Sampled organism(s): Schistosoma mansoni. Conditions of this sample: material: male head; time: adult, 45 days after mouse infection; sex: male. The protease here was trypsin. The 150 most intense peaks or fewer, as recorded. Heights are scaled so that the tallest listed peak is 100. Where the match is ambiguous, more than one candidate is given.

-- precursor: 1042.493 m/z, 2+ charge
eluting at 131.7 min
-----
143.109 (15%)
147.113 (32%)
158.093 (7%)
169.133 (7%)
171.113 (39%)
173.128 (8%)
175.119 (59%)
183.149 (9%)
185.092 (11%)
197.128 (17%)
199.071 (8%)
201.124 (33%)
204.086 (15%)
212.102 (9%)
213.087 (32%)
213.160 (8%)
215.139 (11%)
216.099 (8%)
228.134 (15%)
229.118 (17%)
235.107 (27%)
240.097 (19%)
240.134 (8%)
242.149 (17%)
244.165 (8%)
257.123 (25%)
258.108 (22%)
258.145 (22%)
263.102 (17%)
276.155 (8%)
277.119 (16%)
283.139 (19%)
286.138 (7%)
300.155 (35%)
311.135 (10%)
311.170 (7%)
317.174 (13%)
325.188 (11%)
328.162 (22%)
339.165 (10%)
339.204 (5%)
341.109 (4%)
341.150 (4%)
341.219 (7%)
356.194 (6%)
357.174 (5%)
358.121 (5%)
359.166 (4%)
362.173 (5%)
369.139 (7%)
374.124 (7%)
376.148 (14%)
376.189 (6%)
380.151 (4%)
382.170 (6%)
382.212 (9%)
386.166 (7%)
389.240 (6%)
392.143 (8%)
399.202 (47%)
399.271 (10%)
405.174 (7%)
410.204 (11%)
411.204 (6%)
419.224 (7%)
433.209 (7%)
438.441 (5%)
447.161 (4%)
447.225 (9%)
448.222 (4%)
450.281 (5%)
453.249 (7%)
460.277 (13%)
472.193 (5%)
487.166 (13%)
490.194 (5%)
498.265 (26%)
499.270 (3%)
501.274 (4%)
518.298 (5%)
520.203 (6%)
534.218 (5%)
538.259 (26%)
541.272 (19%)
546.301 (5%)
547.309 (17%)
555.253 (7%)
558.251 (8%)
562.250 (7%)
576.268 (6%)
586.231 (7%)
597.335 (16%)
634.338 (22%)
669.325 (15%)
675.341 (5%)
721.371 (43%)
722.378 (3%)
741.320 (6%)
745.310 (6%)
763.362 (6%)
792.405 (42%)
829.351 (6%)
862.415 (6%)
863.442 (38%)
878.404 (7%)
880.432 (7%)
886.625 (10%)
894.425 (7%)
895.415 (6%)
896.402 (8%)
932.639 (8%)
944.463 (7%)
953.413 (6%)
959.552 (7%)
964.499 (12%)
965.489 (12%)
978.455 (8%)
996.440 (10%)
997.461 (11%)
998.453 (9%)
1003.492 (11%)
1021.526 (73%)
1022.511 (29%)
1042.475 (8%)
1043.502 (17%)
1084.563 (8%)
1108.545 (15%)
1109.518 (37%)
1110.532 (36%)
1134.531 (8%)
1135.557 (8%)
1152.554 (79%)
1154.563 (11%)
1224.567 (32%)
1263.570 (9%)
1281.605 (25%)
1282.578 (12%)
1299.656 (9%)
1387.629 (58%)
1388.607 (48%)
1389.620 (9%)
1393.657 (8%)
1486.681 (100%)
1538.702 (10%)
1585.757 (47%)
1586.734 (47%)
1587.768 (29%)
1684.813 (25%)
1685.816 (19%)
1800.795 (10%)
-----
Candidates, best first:
* VALDFEQEMGTAASSSALEK, very strong
Modifications: none
Chemical formula: C88H142N22O34S
Theoretical neutral mass: 2082.9780 Da
Intensity explained: 25%
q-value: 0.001
Order not fixed by the main ion series: V1-A2, D4-F5
Peak identities:
| m/z | ion |
|---|---|
| 147.113 | y1 |
| 276.155 | y2 |
| 389.240 | y3 |
| 460.277 | y4 |
| 547.309 | y5 |
| 634.338 | y6 |
| 721.371 | y7 |
| 792.405 | y8 |
| 863.442 | y9 |
| 964.499 | y10 |
| 1021.526 | y11 |
| 1152.554 | y12 |
| 1281.605 | y13 |
| 1538.702 | y15 |
| 1800.795 | y17 |
| 171.113 | b2 |
| 675.341 | b6 |
| 258.145 | y2-H2O |
| 1134.531 | y12-H2O |
| 300.155 | int(ALD) |
| 376.189 | int(LDF) |
| 392.143 | int(DFE) |
| 405.174 | int(FEQ) |
| 447.225 | int(ALDF) |
| 520.203 | int(DFEQ) |
| 534.218 | int(FEQE) |
| 722.378 | y7 M+1 |